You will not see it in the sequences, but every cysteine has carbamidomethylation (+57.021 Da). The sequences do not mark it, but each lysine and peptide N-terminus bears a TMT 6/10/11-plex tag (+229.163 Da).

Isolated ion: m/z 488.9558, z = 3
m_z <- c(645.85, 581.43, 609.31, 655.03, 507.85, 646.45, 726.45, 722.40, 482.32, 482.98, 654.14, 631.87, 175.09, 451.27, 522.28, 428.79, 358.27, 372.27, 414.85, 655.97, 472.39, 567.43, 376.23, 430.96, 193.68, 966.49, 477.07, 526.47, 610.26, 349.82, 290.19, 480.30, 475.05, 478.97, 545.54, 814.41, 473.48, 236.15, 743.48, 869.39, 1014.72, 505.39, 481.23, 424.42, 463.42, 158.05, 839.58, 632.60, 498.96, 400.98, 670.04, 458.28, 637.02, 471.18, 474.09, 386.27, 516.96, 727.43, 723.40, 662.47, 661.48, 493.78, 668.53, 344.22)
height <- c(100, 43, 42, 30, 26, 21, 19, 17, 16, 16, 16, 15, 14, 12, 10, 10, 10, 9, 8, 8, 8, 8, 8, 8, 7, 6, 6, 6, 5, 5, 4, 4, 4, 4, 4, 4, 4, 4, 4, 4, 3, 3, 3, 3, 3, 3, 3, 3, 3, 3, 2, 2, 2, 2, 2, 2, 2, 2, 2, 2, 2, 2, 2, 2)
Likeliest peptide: RLPFLSAFER [99%]
Molecular formula: C66[13C]4H110N17[15N]O16 | Theoretical neutral mass: 1463.8452 Da | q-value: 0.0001 | Protein: E3 SUMO-protein ligase ZBED1 (ZBED1, O96006) | Stretches of unproven order: none
What each peak is: 175.09: y1 | 193.68: b1++ | 358.27: a1 | 372.27: b4++ | 386.27: b1 | 428.79: b5++ | 451.27: y3 | 472.39: b6++ | 482.32: b2-NH3 | 482.98: precursor-H2O+++ | 507.85: b7++ | 522.28: y4 | 581.43: b8++ | 609.31: y5 | 610.26: y5 13C | 645.85: b9++ | 722.40: y6 | 723.40: y6 13C | 726.45: b4-NH3 | 727.43: b4-NH3 13C | 743.48: b4 | 839.58: b5-NH3 | 869.39: y7 | 966.49: y8 | 1014.72: b7

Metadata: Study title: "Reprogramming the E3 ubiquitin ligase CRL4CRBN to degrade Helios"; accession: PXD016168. The sample originates from Homo sapiens. Conditions of this sample: run type: fraction series; strain: Jurkat; material: cells; health: T-cell acute lymphoblastic leukemia cell line; time: 4 hours; tmt channels: vehicle (DMSO) x3, ALV1 1 µM, ALV2 1 µM; fraction: 8. The proteins were cleaved with trypsin. The measurements used Orbitrap Fusion Lumos as the mass spectrometer and CID for fragmentation. The fragment scans are low resolution (about ±0.5 m/z).